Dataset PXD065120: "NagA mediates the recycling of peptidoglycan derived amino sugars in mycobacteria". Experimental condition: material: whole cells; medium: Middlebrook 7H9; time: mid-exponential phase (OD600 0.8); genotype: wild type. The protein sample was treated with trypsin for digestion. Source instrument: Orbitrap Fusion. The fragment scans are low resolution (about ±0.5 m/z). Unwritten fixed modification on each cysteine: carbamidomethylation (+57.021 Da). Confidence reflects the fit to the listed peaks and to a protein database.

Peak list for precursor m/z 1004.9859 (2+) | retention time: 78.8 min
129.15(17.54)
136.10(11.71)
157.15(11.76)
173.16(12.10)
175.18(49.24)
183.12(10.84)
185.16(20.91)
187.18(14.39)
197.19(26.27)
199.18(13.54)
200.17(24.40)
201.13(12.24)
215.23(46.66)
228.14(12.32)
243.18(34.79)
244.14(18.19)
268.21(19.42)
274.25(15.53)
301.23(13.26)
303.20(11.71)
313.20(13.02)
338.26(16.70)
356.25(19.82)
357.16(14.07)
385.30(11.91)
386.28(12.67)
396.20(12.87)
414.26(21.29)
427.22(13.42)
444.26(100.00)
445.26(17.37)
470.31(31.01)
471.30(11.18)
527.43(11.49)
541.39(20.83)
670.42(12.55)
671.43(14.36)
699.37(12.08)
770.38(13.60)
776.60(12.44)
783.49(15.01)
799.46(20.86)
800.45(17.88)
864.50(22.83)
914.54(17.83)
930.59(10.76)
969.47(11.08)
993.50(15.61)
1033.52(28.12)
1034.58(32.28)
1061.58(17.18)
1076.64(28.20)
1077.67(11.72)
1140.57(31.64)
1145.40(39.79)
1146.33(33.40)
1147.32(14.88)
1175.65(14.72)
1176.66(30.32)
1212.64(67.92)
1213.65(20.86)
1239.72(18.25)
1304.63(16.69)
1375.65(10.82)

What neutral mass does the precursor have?
That works out to 2007.957 Da: (m/z − 1.00728) × 2.

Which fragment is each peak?
157.15: y1-H2O, 175.18: y1, 187.18: a2, 197.19: b2-H2O, 215.23: b2, 268.21: b3-H2O, 386.28: a4, 396.20: b4-H2O, 414.26: b4, 444.26: y4, 445.26: y4 isotope, 527.43: b5, 770.38: b7, 864.50: y8, 993.50: y9, 1140.57: y10, 1239.72: y11

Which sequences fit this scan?
LTAQLNEVFESAM(ox)DPATR (99%)

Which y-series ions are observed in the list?
y1, y4, y8, y9, y10 and y11.

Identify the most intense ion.
The peak at m/z 444.26 is y4: the last 4 residues (PATR), charge 1+.